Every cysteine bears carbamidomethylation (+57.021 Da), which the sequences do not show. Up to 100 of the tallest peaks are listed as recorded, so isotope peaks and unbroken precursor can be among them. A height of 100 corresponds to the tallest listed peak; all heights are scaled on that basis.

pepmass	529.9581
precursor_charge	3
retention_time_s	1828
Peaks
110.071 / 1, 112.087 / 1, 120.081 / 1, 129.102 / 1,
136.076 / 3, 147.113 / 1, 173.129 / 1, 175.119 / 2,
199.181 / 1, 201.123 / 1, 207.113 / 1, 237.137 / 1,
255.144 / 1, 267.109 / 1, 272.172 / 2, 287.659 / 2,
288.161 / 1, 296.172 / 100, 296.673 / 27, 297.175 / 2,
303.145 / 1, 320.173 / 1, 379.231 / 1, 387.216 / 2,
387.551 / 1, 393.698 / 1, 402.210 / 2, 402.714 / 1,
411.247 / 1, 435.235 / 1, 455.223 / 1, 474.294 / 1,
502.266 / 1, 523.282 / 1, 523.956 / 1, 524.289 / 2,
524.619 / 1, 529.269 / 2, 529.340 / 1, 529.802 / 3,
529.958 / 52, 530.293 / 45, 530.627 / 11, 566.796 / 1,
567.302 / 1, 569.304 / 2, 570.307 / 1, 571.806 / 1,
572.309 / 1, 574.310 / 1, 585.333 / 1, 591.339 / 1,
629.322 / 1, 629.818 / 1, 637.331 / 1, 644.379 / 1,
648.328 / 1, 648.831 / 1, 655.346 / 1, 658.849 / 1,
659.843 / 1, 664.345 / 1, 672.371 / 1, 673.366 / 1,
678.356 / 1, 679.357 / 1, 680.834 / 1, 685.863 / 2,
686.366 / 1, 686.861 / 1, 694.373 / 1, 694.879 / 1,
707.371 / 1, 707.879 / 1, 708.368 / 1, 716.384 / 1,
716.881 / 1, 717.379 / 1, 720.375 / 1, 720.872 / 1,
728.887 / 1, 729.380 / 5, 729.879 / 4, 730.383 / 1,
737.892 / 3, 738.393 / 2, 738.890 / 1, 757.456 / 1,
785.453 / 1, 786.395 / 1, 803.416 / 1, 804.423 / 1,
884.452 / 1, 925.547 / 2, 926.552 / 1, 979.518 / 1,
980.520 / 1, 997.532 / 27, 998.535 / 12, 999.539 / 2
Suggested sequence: ISLDRSIPDYRPR
Reliability: 0.99
Precursor mass error: -0.3 ppm
Share of listed intensity explained: 89%
Bond coverage: 8 of 12
Residues the ladder does not order: L3-R5, P8-D9, Y10-R11
Annotated peaks: imm(R-NH3) (112.087), imm(Y) (136.076), a2 (173.129), y1 (175.119), b2 (201.123), y2-NH3 (255.144), y2 (272.172), y4-NH3++ (287.659), y4-NH3++ isotope (288.161), y4++ (296.172), y4++ isotope (296.673), y4++ 2nd isotope (297.175), int YR (320.173), y6-NH3++ (393.698), y6++ (402.210), y6++ isotope (402.714), y3-NH3 (411.247), y8++ (502.266), p-H2O+++ (523.956), p-H2O+++ isotope (524.289), p-H2O+++ 2nd isotope (524.619), p+++ (529.958), p+++ isotope (530.293), p+++ 2nd isotope (530.627), y4-NH3 (574.310), b5 (585.333), y4 (591.339), y10-NH3++ (629.322), y10-NH3++ isotope (629.818), b6-NH3 (655.346), b11++ (658.849), b6 (672.371), y11-NH3++ (685.863), y11-NH3++ isotope (686.366), y11-NH3++ 2nd isotope (686.861), y11++ (694.373), y11++ isotope (694.879), b12++ (707.371), y12-H2O++ (728.887), y12-NH3++ (729.380), y12-NH3++ isotope (729.879), y12-NH3++ 2nd isotope (730.383), y12++ (737.892), y12++ isotope (738.393), y12++ 2nd isotope (738.890), a7 (757.456), b7 (785.453), y6-NH3 (786.395), y6 (803.416), y6 isotope (804.423), b9-H2O (979.518), b9-H2O isotope (980.520), b9 (997.532), b9 isotope (998.535), b9 2nd isotope (999.539)

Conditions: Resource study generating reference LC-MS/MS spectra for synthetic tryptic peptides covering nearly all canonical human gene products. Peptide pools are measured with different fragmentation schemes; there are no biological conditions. Experimental condition: run type: standard. Frag. method: HCD. Sample: chemically synthesised peptides.